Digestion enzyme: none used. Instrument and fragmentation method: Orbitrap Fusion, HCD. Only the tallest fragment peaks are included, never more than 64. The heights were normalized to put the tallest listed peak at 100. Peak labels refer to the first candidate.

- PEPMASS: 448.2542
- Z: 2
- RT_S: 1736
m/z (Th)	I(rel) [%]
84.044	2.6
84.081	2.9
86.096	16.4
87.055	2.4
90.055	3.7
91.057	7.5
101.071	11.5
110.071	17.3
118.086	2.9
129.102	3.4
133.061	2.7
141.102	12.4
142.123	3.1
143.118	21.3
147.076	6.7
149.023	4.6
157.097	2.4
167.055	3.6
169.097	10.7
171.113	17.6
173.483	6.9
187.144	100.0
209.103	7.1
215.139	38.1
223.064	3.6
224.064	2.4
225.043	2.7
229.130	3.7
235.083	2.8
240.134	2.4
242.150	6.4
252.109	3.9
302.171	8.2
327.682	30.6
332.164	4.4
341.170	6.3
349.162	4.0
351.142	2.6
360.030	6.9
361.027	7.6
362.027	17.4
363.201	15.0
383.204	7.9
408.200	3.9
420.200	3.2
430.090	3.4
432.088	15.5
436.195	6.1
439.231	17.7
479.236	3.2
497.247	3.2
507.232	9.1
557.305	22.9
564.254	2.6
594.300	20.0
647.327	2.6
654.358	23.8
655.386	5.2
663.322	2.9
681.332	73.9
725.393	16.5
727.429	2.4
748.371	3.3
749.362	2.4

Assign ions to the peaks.
ion	m/z
E-H2O immonium	84.044
y1	118.086
a2	143.118
y2-H2O	157.097
b2	171.113
b3	242.150
y6++	327.682
y7++	363.201
y5	557.305
y6	654.358
y7	725.393

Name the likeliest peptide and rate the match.
AVAPPERGV
Probability: 0.95
Probably mixed in: TLSPNHAGV (2+), giving b2 215.139, b3 302.171, y4 383.204, y5 497.247, y6 594.300, y7 681.332